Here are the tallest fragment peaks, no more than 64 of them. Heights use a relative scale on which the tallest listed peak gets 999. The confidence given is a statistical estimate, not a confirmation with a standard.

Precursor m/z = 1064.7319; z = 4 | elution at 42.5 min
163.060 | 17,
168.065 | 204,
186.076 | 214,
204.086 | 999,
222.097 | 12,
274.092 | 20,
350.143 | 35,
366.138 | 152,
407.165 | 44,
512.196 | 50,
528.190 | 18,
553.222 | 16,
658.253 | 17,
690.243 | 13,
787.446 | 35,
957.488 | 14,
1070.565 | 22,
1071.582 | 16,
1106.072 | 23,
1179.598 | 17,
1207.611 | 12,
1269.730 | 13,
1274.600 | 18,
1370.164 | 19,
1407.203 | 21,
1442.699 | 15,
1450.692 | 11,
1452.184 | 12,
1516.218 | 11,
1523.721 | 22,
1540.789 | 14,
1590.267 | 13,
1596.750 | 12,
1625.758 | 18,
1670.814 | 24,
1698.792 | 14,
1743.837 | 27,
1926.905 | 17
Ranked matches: unassigned
Measured neutral mass: 4254.898 Da

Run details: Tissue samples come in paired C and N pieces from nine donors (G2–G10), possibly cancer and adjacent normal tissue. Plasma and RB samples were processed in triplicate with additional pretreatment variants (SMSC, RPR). Protease: trypsin. Method used for fragmentation: HCD.